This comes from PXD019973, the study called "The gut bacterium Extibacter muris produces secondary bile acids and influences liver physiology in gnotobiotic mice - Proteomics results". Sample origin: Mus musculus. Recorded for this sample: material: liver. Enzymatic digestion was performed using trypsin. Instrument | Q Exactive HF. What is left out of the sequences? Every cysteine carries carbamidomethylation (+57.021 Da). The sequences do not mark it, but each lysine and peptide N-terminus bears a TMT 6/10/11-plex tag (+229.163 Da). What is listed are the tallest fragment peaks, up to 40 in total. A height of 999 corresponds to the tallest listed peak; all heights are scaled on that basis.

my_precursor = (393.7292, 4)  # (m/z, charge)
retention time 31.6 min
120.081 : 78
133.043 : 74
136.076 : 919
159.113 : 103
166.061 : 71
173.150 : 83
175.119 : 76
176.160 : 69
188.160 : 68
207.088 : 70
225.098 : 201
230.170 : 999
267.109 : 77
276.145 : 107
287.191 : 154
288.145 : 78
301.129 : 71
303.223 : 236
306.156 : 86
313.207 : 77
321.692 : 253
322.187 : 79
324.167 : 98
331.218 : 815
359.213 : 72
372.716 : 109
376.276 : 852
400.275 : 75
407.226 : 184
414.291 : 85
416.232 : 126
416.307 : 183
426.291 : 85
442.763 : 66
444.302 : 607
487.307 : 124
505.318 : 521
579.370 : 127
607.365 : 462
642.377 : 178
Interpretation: TLYHSVHEK
Assignment confidence: firm, 99%
Modified residues: only the fixed ones | Calculated monoisotopic mass: 1570.8873 Da | Precursor mass error: +0.2 ppm | Intensity explained: 84% | Cleavages seen: 8 of 8 | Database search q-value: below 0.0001 | Species: Mus musculus | Observed mass: 1570.888 Da | Residues whose order the peaks leave open: none
Peaks accounted for:
| m/z | ion |
|---|---|
| 136.076 | imm Y |
| 207.088 | int. HS-H2O |
| 225.098 | int. HS |
| 230.170 | cleaved tag |
| 267.109 | int. HE |
| 301.129 | int. YH |
| 303.223 | a1 |
| 306.156 | int. HSV-H2O |
| 321.692 | y3^2 |
| 324.167 | int. HSV |
| 331.218 | b1 |
| 372.716 | b4^2 |
| 376.276 | y1 |
| 407.226 | b5-H2O^2 |
| 416.232 | b5^2 |
| 416.307 | a2 |
| 426.291 | b2-H2O |
| 444.302 | b2 |
| 487.307 | y2-H2O |
| 505.318 | y2 |
| 579.370 | a3 |
| 607.365 | b3 |
| 642.377 | y3 |